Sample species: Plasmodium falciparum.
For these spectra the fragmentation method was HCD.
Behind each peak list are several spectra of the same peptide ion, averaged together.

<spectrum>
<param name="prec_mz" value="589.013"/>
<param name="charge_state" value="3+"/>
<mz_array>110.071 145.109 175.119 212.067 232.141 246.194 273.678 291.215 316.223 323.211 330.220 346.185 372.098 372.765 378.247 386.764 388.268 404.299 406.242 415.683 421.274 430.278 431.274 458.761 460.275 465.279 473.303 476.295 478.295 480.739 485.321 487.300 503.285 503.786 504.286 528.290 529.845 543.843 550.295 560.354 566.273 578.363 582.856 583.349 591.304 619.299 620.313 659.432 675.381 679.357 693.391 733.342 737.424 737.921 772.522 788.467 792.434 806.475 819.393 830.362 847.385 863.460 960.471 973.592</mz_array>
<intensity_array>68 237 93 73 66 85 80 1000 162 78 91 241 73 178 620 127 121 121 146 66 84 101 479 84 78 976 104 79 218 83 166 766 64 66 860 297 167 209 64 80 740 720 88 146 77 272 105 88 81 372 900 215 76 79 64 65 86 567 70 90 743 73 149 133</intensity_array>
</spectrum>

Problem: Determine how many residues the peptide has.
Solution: 11 residues long.

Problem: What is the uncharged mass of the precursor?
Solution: Computed: 1764.017 Da. Method: (m/z − 1.00728) × 3.

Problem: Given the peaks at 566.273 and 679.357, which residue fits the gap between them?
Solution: They sit 113.084 apart, and that matches leucine or isoleucine (L/I) (residue mass 113.084).

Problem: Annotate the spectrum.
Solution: y1+ +K(itraq4) at 291.215 | y2+ +D at 406.242 | y3+ +C(cam) at 566.273 | y4+ +L at 679.357 | y5+ +I at 792.434 | b2++ +(itraq4)-EK(itraq4) at 273.678 | b3+ +L at 659.432 | b3++ at 330.220 | b4+ +I at 772.522 | b4++ at 386.764 | b5++ +S at 430.278 | b6+ +N at 973.592 | b6++ at 487.300 | b7++ +I at 543.843 | b4-NH3++ at 378.247 | b5-H2O++ at 421.274 | b6-H2O++ at 478.295 | tag ion at 145.109

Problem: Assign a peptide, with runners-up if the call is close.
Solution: (itraq4)-EK(itraq4)LISNILC(cam)DK(itraq4) (0.99)

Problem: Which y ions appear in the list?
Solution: y1, y2, y3, y4 and y5.

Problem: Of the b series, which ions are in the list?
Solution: b2, b3, b4, b5, b6 and b7.

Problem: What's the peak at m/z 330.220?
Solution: Ion b3++ is the peak at m/z 330.220: the first 3 residues (EKL), charge 2+.